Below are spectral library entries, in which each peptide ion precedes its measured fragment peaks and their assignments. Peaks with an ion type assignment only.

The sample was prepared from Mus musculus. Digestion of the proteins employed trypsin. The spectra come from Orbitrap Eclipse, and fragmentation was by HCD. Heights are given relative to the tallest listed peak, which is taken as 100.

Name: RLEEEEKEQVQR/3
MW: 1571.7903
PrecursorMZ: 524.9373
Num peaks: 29
101.071 8 Q immonium
102.054 16 E immonium
175.118 39 y1
286.150 7 y2-NH3
303.177 21 y2
394.224 25 y6²⁺
399.236 16 b3
402.244 37 y3
449.736 10 y7-H2O²⁺
458.747 15 y7²⁺
513.257 35 b8-H2O²⁺
513.748 15 b8-NH3²⁺
518.933 63 parent-H2O³⁺
519.265 100 parent-NH3³⁺
522.254 32 b8²⁺
528.275 31 b4
530.303 70 y4
586.289 15 b9²⁺
629.326 17 a5
635.823 8 b10²⁺
641.338 11 y5-H2O
657.317 66 b5
659.344 96 y5
708.852 10 y11²⁺
758.366 29 a6
768.351 10 b6-H2O
786.363 78 b6
787.430 10 y6
914.449 20 b7
Confidence: near certain

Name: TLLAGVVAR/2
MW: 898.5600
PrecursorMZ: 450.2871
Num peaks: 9
86.096 100 L/I immonium
158.092 7 y1-NH3
175.119 48 y1
187.144 90 a2
197.128 4 b2-H2O
215.139 34 b2
501.315 28 y5
572.353 44 y6
685.436 58 y7
Confidence: near certain

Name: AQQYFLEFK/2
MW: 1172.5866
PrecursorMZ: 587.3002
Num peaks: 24
84.044 20 E-H2O immonium
84.081 17 K-NH3 immonium
86.096 56 L/I immonium
101.071 36 Q immonium
120.081 55 F immonium
129.102 70 y1-H2O
130.086 17 y1-NH3
136.075 45 Y immonium
147.112 39 y1
183.076 85 b2-NH3
200.103 100 b2
294.181 73 y2
311.137 22 b3-NH3
328.162 22 b3
390.202 13 internal-FLE
405.213 25 y3-H2O
423.226 17 y3
424.226 19 internal-YFL
479.246 21 y7-NH3²⁺
536.307 28 y4
683.377 37 y5
846.444 22 y6
957.485 36 y7-NH3
974.501 21 y7
Confidence: near certain

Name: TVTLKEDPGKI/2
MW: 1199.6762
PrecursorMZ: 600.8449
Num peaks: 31
86.096 24 L/I immonium
102.055 7 E immonium
173.128 100 a2
186.124 19 internal-GK
187.143 13 internal-TL-CO
201.123 34 b2
213.088 7 internal-DP
215.139 12 internal-TL
242.187 8 y2-H2O
260.197 20 y2
283.177 38 internal-PGK
284.164 20 b3-H2O
302.172 18 b3
317.219 9 y3
373.170 14 internal-KED
396.260 7 y4-H2O
397.245 9 b4-H2O
414.272 82 y4
486.260 10 internal-LKED
500.789 8 y9²⁺
529.298 6 y5
592.331 6 parent-NH3²⁺
658.347 6 y6
672.395 7 b6
768.428 10 y7-H2O
769.410 9 b7-H2O
786.433 16 y7
787.420 49 b7
899.522 9 y8
941.493 8 b9
1000.568 33 y9
Confidence: near certain

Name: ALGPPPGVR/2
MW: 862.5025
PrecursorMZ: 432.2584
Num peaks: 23
86.096 65 L/I immonium
127.086 37 internal-GP-CO
129.102 39 internal-GV-CO
155.081 26 internal-GP
157.097 4 internal-GV
157.133 69 a2
158.092 3 y1-NH3
175.119 21 y1
185.128 21 b2
195.113 5 internal-PP
214.636 4 y4²⁺
242.150 6 b3
252.133 3 internal-GPP
263.161 29 y5²⁺
274.187 3 y2
311.687 43 y6²⁺
340.198 3 y7²⁺
428.261 38 y4
508.290 5 y5-NH3
525.314 100 y5
622.366 25 y6
662.362 5 y7-NH3
679.387 98 y7
Confidence: near certain